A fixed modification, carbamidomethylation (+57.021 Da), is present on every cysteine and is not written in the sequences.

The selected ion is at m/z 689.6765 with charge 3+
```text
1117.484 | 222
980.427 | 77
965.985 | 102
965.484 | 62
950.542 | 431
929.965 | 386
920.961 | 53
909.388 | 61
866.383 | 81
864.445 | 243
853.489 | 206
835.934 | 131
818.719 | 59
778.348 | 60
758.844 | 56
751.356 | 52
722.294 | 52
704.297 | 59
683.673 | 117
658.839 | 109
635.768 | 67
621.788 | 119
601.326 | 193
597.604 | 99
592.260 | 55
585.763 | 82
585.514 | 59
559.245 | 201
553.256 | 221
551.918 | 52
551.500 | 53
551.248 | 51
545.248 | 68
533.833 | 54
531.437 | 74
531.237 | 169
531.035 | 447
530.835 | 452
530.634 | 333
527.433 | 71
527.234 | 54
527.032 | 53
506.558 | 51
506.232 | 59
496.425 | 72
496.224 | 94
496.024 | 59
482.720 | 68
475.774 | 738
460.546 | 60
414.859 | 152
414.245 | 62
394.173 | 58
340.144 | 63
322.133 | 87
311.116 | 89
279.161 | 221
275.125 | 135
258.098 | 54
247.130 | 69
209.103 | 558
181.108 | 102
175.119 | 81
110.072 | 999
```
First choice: HAMGPGTVN(deam)GGHPPSALAPAAR
Confidence: firm, 99%
Competing matches: none in contention
PTMs: deamidation on N9
Chemical formula: C88H139N29O27S
Calculated monoisotopic mass: 2066.0116 Da
Bond coverage: 11 of 21
From protein: Cbp/p300-interacting transactivator 2 (CITED2, Q99967)
Position in protein: 71-92
Annotated peaks:
* 110.07 = imm. H
* 175.12 = y1
* 181.11 = a2
* 209.10 = b2
* 322.13 = b3-H2O
* 340.14 = b3
* 414.25 = y4
* 475.77 = y10^2
* 559.25 = b12^2
* 601.33 = y13^2
* 658.84 = y14^2
* 683.67 = prec-H2O^3
* 751.36 = b8
* 835.93 = y18^2
* 853.49 = y9
* 864.45 = y19^2
* 866.38 = b9
* 920.96 = y20-H2O^2
* 929.97 = y20^2
* 950.54 = y10
* 965.48 = y21^2
* 965.99 = y21^2 iso1
* 980.43 = b11
* 1117.48 = b12

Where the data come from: Derived from Homo sapiens. Conditions of this sample: strain: U2OS; material: cells; extract: SUMO-modified peptides enriched; method: Q Exactive HF, fractionated; fraction: fraction 4. Enzyme used for proteolysis: trypsin. The data were collected using HCD fragmentation.